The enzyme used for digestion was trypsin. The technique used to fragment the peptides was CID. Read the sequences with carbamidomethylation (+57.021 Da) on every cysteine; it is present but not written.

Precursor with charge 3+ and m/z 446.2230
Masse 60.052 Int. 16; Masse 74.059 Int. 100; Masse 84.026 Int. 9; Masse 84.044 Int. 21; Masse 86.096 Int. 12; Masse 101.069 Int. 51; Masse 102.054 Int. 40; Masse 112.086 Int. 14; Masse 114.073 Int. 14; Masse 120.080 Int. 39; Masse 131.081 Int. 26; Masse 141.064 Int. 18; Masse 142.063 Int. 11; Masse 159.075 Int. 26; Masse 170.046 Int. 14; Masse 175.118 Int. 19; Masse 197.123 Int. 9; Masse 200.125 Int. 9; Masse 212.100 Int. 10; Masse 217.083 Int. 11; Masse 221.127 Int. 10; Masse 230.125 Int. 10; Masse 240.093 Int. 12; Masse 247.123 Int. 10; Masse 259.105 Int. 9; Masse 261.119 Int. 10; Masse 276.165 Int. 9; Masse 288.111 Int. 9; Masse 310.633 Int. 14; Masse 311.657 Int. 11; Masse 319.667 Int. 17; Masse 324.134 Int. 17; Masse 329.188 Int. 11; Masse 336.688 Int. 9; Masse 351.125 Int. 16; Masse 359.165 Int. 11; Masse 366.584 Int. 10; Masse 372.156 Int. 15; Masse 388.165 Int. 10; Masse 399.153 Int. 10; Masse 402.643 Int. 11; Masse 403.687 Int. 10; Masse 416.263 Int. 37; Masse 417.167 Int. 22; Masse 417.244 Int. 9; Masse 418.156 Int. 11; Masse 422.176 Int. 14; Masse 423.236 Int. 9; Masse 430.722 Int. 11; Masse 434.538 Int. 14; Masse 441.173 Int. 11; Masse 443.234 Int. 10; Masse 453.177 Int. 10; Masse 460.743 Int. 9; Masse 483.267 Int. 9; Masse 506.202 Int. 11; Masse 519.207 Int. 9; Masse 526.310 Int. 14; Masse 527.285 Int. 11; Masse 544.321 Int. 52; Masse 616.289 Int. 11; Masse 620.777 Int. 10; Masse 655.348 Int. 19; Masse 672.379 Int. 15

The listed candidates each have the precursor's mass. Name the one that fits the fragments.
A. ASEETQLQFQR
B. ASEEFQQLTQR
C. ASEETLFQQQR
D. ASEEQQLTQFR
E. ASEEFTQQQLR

ASEEFTQQQLR, listed as E.

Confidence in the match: 99%
Peak labels:
  74.059 immonium T
  544.321 y4+
  101.069 immonium Q
  102.054 immonium E
  120.080 immonium F
  416.263 y3+
  159.075 b2+
  131.081 a2+
  417.167 b4+
  84.044 immonium E-H2O
  655.348 y5-NH3+
  175.118 y1+
  141.064 b2-H2O+
  672.379 y5+
  112.086 immonium R-NH3
  526.310 y4-H2O+
  86.096 immonium L/I
  527.285 y4-NH3+
  399.153 b4-H2O+
  336.688 y5++
  460.743 y7++